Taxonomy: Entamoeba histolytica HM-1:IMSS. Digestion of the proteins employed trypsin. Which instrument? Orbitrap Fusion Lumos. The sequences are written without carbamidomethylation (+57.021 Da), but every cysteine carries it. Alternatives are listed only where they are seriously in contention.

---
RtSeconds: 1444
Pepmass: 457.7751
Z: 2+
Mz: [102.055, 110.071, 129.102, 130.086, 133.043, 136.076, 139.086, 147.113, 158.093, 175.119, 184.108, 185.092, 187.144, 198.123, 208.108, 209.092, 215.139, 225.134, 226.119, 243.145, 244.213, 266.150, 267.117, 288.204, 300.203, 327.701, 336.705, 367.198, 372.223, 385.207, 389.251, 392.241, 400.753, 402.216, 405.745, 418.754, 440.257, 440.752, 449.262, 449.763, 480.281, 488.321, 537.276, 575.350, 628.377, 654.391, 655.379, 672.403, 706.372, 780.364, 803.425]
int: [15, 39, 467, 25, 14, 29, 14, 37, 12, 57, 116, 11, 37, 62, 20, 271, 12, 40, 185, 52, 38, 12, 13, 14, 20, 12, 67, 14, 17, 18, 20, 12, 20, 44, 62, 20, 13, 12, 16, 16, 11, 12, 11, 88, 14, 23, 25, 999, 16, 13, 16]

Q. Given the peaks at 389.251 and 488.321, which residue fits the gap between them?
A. The peaks are 99.070 apart, matching valine (V) with residue mass 99.068.

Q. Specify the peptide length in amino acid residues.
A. Residues: 8.

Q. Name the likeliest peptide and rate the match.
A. NKPSVTIR - 99%

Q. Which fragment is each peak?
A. 158.093: y1-NH3 | 175.119: y1 | 185.092: int. PS | 187.144: int. TI-CO | 215.139: int. TI | 225.134: b2-H2O | 226.119: b2-NH3 | 243.145: b2 | 288.204: y2 | 327.701: y6-H2O++ | 336.705: y6++ | 372.223: y3-NH3 | 385.207: int. PSVT | 389.251: y3 | 392.241: y7-NH3++ | 400.753: y7++ | 449.262: p-NH3++ | 449.763: p-NH3++ isotope | 488.321: y4 | 575.350: y5 | 654.391: y6-H2O | 655.379: y6-NH3 | 672.403: y6

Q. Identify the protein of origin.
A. DNA/RNA-binding protein Alba-like domain-containing protein (EHI_006070, C4M2P1), residues 51 to 58.

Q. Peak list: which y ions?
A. y1, y2, y3, y4, y5, y6 and y7.

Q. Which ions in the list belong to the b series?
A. b2.